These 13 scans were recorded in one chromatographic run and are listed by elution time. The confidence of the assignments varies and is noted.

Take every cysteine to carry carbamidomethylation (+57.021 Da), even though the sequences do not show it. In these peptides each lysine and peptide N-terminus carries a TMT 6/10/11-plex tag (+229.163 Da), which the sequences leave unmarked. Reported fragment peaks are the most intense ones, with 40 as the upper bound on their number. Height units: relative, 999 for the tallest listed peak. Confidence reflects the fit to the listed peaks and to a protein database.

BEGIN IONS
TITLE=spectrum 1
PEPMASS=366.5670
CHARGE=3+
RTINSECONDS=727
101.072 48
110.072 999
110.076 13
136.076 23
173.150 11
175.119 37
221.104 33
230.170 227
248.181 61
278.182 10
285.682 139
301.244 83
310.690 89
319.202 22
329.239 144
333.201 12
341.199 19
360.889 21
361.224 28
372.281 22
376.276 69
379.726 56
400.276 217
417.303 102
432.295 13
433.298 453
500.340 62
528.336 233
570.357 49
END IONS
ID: unidentified

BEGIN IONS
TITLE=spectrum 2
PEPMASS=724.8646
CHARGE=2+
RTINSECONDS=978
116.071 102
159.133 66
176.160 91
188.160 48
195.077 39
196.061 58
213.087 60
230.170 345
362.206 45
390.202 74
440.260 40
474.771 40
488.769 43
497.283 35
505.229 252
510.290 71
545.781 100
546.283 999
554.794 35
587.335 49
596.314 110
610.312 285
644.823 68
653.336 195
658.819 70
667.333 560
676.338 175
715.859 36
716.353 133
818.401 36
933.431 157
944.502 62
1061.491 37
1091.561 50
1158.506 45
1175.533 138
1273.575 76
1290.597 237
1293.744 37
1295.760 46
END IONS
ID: CDKNDQNP [very likely]
Annotation:
116.071 y1
944.502 y6
390.202 b1
505.229 b2
488.769 b4 2+
1091.561 b5
546.283 b5 2+
610.312 b6 2+
667.333 b7 2+
213.087 y2-NH3
658.819 b7-NH3 2+
362.206 a1
715.859 precursor-H2O 2+
716.353 precursor-NH3 2+
587.335 int(DKN)
230.170 intact tag

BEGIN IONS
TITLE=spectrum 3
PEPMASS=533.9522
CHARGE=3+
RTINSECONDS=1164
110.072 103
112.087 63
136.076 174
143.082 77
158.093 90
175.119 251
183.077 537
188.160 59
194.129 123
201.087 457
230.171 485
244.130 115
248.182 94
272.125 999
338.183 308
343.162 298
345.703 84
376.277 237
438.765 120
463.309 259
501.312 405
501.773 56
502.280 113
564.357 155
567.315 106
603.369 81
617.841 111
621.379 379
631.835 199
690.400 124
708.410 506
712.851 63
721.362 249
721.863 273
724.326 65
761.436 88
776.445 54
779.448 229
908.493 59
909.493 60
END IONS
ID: SSKDEAGEYR [likely]
Annotation:
175.119 y1
338.183 y2
724.326 y6
438.765 b4 2+
567.315 b7 2+
631.835 b8 2+
158.093 y1-NH3
112.087 Imm-R-NH3
136.076 Imm-Y
230.171 intact tag

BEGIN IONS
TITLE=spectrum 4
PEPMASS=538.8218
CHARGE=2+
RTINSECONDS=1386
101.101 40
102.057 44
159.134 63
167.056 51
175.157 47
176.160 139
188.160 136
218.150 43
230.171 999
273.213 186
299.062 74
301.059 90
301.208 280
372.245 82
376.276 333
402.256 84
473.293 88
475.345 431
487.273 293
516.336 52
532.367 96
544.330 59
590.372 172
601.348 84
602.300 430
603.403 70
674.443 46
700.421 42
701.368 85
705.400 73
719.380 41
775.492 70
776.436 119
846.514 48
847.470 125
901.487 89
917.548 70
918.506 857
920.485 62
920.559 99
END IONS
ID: no peptide assigned

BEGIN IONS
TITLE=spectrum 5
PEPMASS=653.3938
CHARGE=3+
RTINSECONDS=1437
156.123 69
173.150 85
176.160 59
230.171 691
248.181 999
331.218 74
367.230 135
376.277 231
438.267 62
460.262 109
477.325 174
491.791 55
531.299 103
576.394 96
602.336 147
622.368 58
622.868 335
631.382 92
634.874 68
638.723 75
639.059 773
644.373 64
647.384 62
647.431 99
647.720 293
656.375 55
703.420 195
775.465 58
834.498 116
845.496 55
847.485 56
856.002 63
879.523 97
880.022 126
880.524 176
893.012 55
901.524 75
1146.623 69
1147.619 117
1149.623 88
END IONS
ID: no confident match

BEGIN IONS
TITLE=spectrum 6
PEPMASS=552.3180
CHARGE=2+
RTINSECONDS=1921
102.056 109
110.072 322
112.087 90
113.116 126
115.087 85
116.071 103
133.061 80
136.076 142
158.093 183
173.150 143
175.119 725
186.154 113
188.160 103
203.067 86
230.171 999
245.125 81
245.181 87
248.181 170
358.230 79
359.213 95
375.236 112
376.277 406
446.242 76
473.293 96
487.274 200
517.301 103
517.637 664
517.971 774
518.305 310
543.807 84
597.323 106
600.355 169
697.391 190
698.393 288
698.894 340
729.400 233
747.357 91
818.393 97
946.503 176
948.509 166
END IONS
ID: QEIEISR [toss-up]
Annotation:
175.119 y1
375.236 y3
358.230 b1
487.274 b2
600.355 b3
729.400 b4
158.093 y1-NH3
245.125 y2-NH3
543.807 precursor-NH3 2+
102.056 Imm-E
112.087 Imm-R-NH3
230.171 intact tag

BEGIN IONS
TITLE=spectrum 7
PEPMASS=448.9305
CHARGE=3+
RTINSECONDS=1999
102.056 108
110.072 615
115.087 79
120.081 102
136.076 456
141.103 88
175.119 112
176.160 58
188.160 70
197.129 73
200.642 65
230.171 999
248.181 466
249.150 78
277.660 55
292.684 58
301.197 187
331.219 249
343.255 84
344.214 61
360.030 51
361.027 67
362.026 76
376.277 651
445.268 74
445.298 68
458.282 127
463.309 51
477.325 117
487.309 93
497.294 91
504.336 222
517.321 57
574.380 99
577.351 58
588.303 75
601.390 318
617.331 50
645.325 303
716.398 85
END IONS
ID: none found

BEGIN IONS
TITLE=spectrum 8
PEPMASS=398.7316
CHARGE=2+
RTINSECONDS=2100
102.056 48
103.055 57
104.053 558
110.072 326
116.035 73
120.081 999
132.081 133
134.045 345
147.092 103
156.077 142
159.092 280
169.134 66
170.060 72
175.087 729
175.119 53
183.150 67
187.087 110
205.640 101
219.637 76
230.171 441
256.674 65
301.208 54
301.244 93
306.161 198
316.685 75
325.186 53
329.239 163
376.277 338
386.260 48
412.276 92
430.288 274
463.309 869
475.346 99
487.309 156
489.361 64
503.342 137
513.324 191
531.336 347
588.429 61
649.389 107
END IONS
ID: not identified

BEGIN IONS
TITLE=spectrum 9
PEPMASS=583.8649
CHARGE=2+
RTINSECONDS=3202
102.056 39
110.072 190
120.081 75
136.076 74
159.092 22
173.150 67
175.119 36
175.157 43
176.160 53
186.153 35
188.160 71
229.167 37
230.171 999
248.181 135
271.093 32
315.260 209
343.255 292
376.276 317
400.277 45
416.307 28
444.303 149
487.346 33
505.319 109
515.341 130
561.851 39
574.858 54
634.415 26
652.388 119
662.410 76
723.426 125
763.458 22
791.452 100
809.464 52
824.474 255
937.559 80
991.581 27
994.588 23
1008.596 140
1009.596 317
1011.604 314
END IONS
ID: no reliable match

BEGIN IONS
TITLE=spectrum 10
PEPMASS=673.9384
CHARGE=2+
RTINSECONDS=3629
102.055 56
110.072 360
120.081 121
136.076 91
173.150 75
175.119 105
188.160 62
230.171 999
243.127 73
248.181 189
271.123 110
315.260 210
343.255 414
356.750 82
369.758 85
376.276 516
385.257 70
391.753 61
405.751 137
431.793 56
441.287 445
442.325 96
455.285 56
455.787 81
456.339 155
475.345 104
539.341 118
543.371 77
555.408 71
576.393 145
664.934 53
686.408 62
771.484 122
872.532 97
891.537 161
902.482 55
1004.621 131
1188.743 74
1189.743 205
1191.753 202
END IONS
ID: LLSEVTVK [very likely]
Annotation:
376.276 y1
475.345 y2
576.393 y3
891.537 y6
1004.621 y7
343.255 b1
456.339 b2
543.371 b3
771.484 b5
872.532 b6
315.260 a1
664.934 precursor-H2O 2+
102.055 Imm-E
230.171 intact tag

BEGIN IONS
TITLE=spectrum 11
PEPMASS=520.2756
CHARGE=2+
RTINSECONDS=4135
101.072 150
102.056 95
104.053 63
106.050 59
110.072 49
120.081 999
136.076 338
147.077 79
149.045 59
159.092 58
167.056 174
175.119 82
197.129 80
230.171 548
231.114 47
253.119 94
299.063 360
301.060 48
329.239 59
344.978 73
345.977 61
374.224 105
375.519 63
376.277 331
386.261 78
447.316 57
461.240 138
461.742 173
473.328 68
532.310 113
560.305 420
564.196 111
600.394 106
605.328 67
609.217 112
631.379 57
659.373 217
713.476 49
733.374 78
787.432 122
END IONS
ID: SGWVQFS [toss-up]
Annotation:
106.050 y1
253.119 y2
374.224 b2
560.305 b3
659.373 b4
787.432 b5
532.310 a3
631.379 a4
101.072 Imm-Q
120.081 Imm-F
159.092 Imm-W
230.171 intact tag

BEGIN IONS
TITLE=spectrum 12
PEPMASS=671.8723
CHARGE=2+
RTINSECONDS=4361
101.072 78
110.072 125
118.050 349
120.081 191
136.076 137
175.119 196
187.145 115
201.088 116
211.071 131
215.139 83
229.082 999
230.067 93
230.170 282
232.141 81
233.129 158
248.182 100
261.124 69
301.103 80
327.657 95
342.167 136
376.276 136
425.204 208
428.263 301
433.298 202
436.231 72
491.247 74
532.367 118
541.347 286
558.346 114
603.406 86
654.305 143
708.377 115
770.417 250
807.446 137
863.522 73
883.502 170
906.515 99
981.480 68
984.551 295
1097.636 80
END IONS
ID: unknown

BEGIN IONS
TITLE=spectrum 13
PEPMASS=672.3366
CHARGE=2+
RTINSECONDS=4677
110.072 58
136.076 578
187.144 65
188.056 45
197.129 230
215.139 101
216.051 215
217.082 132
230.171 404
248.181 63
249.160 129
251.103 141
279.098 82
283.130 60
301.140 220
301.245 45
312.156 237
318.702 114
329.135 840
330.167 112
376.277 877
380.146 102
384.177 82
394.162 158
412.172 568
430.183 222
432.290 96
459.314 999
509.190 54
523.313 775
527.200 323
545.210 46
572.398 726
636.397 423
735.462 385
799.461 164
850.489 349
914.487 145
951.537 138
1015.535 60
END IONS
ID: no confident match

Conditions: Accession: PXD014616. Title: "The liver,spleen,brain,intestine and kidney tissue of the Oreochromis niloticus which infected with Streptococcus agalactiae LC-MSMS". The sample was taken from Oreochromis niloticus niloticus. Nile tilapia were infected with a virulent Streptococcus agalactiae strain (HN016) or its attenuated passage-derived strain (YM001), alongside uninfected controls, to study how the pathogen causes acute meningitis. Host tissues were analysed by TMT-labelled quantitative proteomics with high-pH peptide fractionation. Sample details: fraction: 5. Digestion of the proteins employed trypsin. Instrument used: Q Exactive. Fragmentation used: HCD.